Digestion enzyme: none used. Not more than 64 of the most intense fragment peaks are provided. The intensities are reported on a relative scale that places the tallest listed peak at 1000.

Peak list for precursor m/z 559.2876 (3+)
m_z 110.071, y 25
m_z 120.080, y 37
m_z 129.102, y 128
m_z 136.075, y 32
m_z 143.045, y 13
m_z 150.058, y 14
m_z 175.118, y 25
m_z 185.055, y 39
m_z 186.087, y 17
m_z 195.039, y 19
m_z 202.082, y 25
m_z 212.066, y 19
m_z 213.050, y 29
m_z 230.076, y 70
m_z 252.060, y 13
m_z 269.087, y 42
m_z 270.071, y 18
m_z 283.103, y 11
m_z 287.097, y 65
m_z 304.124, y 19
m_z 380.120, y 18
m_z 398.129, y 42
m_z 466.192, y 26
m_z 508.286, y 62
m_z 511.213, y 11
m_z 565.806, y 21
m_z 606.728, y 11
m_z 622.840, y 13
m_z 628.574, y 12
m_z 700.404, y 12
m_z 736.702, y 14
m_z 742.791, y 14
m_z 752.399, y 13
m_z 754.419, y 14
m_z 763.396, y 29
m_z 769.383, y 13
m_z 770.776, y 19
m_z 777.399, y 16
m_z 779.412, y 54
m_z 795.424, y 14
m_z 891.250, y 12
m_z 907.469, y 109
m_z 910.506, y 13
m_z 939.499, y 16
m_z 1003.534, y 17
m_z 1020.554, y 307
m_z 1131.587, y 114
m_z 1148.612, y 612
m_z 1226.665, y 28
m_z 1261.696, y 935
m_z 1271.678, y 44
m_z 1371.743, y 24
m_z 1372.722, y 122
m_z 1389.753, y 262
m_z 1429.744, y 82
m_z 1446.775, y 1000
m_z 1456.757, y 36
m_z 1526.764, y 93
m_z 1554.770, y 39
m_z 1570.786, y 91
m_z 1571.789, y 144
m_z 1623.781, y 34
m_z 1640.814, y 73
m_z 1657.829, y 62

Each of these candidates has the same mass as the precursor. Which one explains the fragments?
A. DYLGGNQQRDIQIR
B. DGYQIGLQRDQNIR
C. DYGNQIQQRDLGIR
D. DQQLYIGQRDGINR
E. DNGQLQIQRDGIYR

Answer: E (DNGQLQIQRDGIYR).

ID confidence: 0.99
Labelled peaks:
1446.775	y12+
1261.696	y10+
1148.612	y9+
1020.554	y8+
1389.753	y11+
1372.722	y11-NH3+
1131.587	y9-NH3+
907.469	y7+
1429.744	y12-NH3+
230.076	b2+
287.097	b3+
508.286	y4+
779.412	y6+
269.087	b3-H2O+
398.129	b4-NH3+
136.075	Imm-Y
213.050	b2-NH3+
202.082	a2+
175.118	y1+
1371.743	y11-H2O+
565.806	y9-H2O++
212.066	b2-H2O+
270.071	b3-NH3+
186.087	internal GQ
1003.534	y8-NH3+
769.383	b7+
622.840	y10-NH3++
511.213	b5-NH3+